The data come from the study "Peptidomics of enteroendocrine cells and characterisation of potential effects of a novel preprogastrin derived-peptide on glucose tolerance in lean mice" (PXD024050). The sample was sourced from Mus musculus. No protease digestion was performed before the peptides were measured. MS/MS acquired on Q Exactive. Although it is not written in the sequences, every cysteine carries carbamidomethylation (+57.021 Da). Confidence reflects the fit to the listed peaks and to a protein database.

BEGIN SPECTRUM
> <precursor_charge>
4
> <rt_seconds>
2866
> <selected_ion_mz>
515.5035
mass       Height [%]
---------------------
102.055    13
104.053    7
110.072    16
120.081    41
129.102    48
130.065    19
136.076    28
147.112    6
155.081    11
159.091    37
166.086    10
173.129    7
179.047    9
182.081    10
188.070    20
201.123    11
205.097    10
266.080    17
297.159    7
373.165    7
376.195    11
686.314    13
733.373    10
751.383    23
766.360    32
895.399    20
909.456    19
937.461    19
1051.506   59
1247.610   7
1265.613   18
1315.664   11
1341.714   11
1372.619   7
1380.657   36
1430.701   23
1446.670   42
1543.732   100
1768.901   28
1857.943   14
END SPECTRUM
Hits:
1. IRHGESAWNLENRFSGW [90%]
Formula: C92H131N29O26
Calculated monoisotopic mass: 2057.9820 Da
Error: +1.4 ppm
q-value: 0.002
Protein: Phosphoglycerate mutase 1 (Pgam1, Q9DBJ1)
Residues: 9-25
Order taken from the database: I1-E5, S6-A7, N12-G16
Assigned peaks: 1051.51: b9, 120.08: immonium F, 159.09: immonium W, 766.36: y6, 751.38: b7, 895.40: y7, 937.46: b8, 110.07: immonium H, 102.06: immonium E, 376.20: b7++, 733.37: b7-H2O, 205.10: y1, 297.16: b5++